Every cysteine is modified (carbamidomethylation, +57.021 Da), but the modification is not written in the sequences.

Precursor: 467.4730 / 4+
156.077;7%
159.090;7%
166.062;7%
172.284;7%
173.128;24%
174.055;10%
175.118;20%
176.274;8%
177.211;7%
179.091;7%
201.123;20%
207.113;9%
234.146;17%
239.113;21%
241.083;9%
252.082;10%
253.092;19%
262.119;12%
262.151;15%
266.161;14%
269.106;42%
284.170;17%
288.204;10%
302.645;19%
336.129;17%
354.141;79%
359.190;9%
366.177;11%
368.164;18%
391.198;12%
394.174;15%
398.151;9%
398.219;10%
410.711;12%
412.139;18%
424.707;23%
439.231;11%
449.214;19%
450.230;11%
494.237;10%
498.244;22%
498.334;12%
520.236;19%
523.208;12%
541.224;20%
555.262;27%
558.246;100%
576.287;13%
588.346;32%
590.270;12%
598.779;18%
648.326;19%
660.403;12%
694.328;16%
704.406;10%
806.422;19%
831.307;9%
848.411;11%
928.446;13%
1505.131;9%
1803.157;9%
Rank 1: MHESLHLFNSICNHK (0.99)
Mods: only the fixed ones | Chemical formula: C80H123N25O23S2 | Theoretical neutral mass: 1865.8665 Da | Bond coverage: 10 of 14 | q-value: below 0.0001
Fragment annotation:
266.161	y(2)-18
269.106	b(2)
284.170	y(2)
336.129	HES-18 internal
354.141	HES internal
368.164	b(6)^2
398.151	b(3)
398.219	y(3)
412.139	CNH internal
424.707	b(7)^2
498.244	b(8)^2
541.224	y(4)-17
555.262	b(9)^2
558.246	y(4)
590.270	b(10)-17^2
598.779	b(10)^2
848.411	b(7)

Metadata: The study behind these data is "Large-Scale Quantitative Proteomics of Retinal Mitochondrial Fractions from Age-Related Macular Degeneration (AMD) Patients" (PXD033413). The sample was prepared from Homo sapiens. Sample details: material: retinal pigment epithelium, organelle-enriched fraction; clinical group: early AMD (Minnesota Grading System stage 2). The protease here was trypsin. Spectrometer: Orbitrap Fusion Lumos.